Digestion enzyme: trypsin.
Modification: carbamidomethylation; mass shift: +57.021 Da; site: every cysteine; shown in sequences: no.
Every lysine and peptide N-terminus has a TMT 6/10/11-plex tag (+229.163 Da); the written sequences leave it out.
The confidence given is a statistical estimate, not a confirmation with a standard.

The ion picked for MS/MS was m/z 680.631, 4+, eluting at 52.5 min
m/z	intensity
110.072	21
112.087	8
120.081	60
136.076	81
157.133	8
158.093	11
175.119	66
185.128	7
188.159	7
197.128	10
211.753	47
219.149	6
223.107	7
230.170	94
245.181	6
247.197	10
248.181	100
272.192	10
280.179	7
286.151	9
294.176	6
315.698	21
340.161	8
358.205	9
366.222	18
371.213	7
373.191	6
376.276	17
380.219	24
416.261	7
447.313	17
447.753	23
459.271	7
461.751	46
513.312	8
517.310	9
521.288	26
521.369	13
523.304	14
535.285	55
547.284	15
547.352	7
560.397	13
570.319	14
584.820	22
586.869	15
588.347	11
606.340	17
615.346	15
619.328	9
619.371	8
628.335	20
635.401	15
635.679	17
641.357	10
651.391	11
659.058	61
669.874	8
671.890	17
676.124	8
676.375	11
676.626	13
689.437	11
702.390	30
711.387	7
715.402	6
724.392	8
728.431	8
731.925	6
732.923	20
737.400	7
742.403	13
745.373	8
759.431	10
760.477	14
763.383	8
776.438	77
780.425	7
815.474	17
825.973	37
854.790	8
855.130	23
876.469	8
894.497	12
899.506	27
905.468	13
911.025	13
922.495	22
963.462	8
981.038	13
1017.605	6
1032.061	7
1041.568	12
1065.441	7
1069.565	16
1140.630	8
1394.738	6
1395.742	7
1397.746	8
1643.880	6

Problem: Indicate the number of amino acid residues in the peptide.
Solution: 19 residues in total.

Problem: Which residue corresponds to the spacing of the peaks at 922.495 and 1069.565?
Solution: The distance between the peaks is 147.070, which fits the residue mass of phenylalanine (F), 147.068.

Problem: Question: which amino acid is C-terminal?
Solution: The residue is arginine (R).

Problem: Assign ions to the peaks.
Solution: {"whole tag": 230.170, "immonium Y": 136.076, "y11²⁺": 776.438, "y1": 175.119, "immonium F": 120.081, "b7²⁺": 535.285, "b6²⁺": 461.751, "y12²⁺": 825.973, "y6": 702.390, "y13²⁺": 899.506, "b5²⁺": 380.219, "b8²⁺": 584.820, "b6": 922.495, "b9²⁺": 628.335, "y10²⁺": 732.923, "b12³⁺": 635.679, "y7": 815.474, "b7": 1069.565, "y8²⁺": 586.869, "b3-NH3": 570.319, "b6-NH3": 905.468, "b5-NH3": 742.403, "y14²⁺": 981.038, "prec-NH3⁴⁺ iso1": 676.626, "a6": 894.497, "a7": 1041.568, "y5": 588.347, "y9²⁺": 651.391, "prec-NH3⁴⁺": 676.375, "y1-NH3": 158.093, "b4-NH3": 641.357, "b5": 759.431, "y2-NH3": 286.151, "b9-H2O²⁺": 619.328, "y4": 517.310, "immonium R-NH3": 112.087, "prec-H2O⁴⁺": 676.124, "y3": 416.261, "b14³⁺": 711.387, "int(SYEK)": 737.400, "b5-H2O²⁺": 371.213, "b3²⁺": 294.176}

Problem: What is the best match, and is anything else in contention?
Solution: RSNATYFVSYEKLNATLQR
Confidence: very strong, 99%

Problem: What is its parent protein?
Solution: Phycobilisome rod linker polypeptide (Synpcc7942_1049, Q31PE0), residues 241 to 259; number of other genes with the same peptide: 1.

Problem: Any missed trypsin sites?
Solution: 2, on the C-terminal side of R1 and K12.

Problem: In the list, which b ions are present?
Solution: b3, b5, b6, b7, b8, b9, b12 and b14.